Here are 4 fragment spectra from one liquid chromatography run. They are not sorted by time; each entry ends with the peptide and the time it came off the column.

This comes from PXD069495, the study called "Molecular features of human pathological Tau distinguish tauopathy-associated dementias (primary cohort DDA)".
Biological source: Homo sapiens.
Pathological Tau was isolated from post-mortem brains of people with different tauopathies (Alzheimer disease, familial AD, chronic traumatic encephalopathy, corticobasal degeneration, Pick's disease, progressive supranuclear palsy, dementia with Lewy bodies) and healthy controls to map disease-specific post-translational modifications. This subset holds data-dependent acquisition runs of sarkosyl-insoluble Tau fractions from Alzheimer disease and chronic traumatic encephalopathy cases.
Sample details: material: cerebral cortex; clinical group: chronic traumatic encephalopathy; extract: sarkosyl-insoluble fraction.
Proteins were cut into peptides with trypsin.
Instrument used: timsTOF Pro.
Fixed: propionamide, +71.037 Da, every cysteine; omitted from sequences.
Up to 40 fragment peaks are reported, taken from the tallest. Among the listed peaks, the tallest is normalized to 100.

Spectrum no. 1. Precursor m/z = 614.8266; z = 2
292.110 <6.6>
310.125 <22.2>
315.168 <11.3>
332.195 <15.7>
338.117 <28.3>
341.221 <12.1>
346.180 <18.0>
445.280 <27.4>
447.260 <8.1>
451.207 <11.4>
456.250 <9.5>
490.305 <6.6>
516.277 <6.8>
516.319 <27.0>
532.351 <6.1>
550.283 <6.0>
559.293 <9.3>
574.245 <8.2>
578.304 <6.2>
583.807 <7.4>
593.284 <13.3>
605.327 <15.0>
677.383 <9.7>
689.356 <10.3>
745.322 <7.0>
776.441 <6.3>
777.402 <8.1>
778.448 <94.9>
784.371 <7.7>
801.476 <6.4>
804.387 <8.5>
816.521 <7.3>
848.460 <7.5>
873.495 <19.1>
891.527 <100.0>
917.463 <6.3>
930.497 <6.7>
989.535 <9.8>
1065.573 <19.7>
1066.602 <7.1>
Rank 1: YCIYVAIGQK (99%)
Labelled peaks:
m/z 310.125: a2
m/z 315.168: y3-NH3
m/z 332.195: y3
m/z 338.117: b2
m/z 341.221: internal VAIG
m/z 445.280: y4
m/z 447.260: internal IYVA
m/z 451.207: b3
m/z 516.319: y5
m/z 778.448: y7
m/z 784.371: b6
m/z 891.527: y8
m/z 1065.573: y9
RT (min): 54.5

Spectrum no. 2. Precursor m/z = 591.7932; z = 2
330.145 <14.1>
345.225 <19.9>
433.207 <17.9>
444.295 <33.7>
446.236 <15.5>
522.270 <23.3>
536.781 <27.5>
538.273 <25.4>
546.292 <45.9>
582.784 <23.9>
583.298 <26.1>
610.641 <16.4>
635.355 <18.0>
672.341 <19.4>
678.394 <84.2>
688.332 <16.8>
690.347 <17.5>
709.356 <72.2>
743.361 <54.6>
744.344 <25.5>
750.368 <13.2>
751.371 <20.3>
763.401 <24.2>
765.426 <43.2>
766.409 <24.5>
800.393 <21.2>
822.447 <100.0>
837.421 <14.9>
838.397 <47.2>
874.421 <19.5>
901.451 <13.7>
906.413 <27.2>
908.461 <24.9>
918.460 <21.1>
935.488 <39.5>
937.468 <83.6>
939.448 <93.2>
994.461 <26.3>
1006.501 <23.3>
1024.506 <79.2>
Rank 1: SASDGSSFVVAR (99%)
Labelled peaks:
m/z 345.225: y3
m/z 444.295: y4
m/z 582.784: parent-H2O 2+
m/z 678.394: y6
m/z 765.426: y7
m/z 822.447: y8
m/z 937.468: y9
m/z 1006.501: y10-H2O
m/z 1024.506: y10
RT (min): 29.8

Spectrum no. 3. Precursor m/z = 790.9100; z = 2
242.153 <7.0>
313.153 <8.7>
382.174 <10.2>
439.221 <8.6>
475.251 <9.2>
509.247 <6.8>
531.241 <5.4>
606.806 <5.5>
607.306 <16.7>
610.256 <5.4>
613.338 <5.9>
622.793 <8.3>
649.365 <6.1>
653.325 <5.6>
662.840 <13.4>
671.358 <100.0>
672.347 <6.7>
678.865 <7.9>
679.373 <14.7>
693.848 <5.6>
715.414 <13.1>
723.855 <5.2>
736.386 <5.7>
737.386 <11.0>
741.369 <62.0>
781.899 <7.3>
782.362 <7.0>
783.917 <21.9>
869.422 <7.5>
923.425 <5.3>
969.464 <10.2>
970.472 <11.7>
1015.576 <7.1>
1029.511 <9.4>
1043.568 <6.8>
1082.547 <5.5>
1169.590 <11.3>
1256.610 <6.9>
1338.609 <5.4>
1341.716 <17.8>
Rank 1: VPQSSLTMGQLYEK (99%)
Labelled peaks:
m/z 313.153: internal PQS
m/z 439.221: y3
m/z 737.386: y6
m/z 741.369: y13 2+
m/z 781.899: parent-H2O 2+
m/z 969.464: y8
m/z 970.472: y8 M+1
m/z 1029.511: b10
m/z 1082.547: y9
m/z 1169.590: y10
m/z 1256.610: y11
RT (min): 51.5

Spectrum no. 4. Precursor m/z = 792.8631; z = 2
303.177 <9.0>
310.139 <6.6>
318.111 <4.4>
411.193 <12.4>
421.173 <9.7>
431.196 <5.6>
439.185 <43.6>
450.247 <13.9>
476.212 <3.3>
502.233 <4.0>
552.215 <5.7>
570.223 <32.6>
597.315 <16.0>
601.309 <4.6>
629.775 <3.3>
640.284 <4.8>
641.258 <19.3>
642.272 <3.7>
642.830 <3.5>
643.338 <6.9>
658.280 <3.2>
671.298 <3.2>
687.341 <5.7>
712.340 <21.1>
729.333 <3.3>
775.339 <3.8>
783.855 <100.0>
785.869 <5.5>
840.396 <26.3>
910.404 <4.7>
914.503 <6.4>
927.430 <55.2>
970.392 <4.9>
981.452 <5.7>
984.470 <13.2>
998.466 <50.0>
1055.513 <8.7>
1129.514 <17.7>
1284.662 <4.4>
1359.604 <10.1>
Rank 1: QPTEMASQDFFQR (99%)
Labelled peaks:
m/z 303.177: y2
m/z 310.139: b3-NH3
m/z 439.185: b4-NH3
m/z 450.247: y3
m/z 570.223: b5-NH3
m/z 597.315: y4
m/z 629.775: y10 2+
m/z 640.284: b6-H2O
m/z 641.258: b6-NH3
m/z 658.280: b6
m/z 671.298: y11-H2O 2+
m/z 712.340: y5
m/z 783.855: parent-H2O 2+
m/z 840.396: y6
m/z 910.404: y7-NH3
m/z 927.430: y7
m/z 970.392: b9-H2O
m/z 981.452: y8-NH3
m/z 998.466: y8
m/z 1129.514: y9
m/z 1359.604: y11
RT (min): 51.3